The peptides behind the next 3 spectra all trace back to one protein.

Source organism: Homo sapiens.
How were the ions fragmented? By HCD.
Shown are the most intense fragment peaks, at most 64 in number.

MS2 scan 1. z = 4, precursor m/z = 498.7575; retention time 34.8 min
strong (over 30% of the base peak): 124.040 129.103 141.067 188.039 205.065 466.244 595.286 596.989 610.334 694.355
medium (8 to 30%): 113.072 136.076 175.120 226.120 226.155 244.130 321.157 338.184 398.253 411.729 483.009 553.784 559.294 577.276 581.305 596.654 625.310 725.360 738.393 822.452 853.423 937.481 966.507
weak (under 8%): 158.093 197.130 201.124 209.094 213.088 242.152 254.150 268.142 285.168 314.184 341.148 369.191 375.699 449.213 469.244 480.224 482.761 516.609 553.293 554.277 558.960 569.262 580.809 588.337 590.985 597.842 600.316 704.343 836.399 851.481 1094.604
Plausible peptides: {"GM[Oxidation]LQRPDQLDKVEQYR": 0.99}
Fragment matches:
595.286: y(4)
694.355: y(5)
466.244: y(3)
141.067: b(2)-CH4SO
205.065: b(2)
596.989: y(14)+++ 13C
822.452: y(6)
937.481: y(7)
175.120: y(1)
596.654: y(14)+++
577.276: y(4)-H2O
398.253: internal-LQR
411.729: y(6)++
483.009: prec-CH4SO++++ 13C
338.184: y(2)
559.294: y(13)+++ 13C
581.305: y(9)-NH3++
321.157: y(2)-NH3
136.076: imm(Y)
244.130: internal-DK
469.244: y(7)++
254.150: b(3)-CH4SO
449.213: y(3)-NH3
580.809: y(9)-H2O++
341.148: internal-PDQ
482.761: prec-CH4SO++++
558.960: y(13)+++
158.093: y(1)-NH3
242.152: internal-LQ
369.191: internal-RPD
213.088: internal-PD
285.168: internal-QR
569.262: internal-PDQLD

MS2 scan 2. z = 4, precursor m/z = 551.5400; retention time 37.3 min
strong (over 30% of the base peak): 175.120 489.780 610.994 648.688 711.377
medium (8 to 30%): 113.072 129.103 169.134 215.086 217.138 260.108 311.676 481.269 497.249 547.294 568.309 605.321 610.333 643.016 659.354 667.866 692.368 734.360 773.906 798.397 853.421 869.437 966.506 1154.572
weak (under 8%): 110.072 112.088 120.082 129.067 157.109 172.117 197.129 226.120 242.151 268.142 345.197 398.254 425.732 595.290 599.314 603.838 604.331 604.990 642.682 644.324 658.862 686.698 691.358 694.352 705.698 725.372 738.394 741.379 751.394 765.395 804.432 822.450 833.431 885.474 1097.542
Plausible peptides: {"AGMLQRPDQLDKVEQYRR": 0.90}
Fragment matches:
489.780: y(7)++
648.688: y(15)+++
610.994: y(14)+++
711.377: y(17)+++
175.120: y(1)
692.368: y(16)+++
605.321: y(4)-NH3
667.866: y(10)++
773.906: y(12)++
260.108: b(3)
547.294: y(8)++
659.354: y(10)-NH3++
568.309: y(13)+++
734.360: y(5)-NH3
311.676: y(4)++
497.249: internal-QRPD
869.437: b(8)
481.269: y(7)-NH3++
398.254: internal-LQR
425.732: y(6)++
833.431: y(6)-NH3
765.395: y(12)-NH3++
129.067: b(2)
658.862: y(10)-H2O++
751.394: y(5)
603.838: y(9)++
242.151: internal-LQ
112.088: imm(R-NH3)
157.109: y(1)-H2O
604.331: y(4)-H2O

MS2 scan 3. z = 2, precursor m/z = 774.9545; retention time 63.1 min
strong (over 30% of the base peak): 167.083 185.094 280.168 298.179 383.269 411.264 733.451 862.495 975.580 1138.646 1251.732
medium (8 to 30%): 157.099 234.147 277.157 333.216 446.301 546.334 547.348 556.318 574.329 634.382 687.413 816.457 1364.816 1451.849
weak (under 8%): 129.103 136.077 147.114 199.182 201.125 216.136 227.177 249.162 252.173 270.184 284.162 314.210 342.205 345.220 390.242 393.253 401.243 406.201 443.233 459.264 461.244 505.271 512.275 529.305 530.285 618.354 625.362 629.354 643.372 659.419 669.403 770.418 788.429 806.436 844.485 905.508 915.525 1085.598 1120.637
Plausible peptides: {"PSLLYLEVSTLVSK": 0.99}
Fragment matches:
298.179: b(3)
1138.646: y(10)
280.168: b(3)-H2O
975.580: y(9)
862.495: y(8)
185.094: b(2)
411.264: b(4)
383.269: a(4)
1251.732: y(11)
167.083: b(2)-H2O
733.451: y(7)
634.382: y(6)
234.147: y(2)
574.329: b(5)
546.334: a(5)
333.216: y(3)
157.099: a(2)
547.348: y(5)
556.318: b(5)-H2O
1364.816: y(12)
1451.849: y(13)
687.413: b(6)
816.457: b(7)
446.301: y(4)
277.157: internal-LY
393.253: b(4)-H2O
659.419: a(6)
915.525: b(8)
390.242: internal-LLY
401.243: internal-VSTL
844.485: y(8)-H2O
314.210: internal-SLL
249.162: internal-LY-CO
129.103: y(1)-H2O
147.114: y(1)
227.177: internal-LL
201.125: internal-SL
505.271: internal-YLEV
216.136: y(2)-H2O
199.182: internal-LL-CO
136.077: imm(Y)
406.201: internal-YLE
669.403: b(6)-H2O
1120.637: y(10)-H2O
270.184: a(3)
1085.598: b(10)-H2O
342.205: internal-LEV

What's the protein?
Exocyst complex component 3 (EXOC3, O60645).

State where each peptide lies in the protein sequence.
AGMLQRPDQLDKVEQYRR (17-34), GMLQRPDQLDKVEQYR (18-33), PSLLYLEVSTLVSK (671-684).

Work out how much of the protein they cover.
The coverage comes to 32 of 745 residues, or 4%.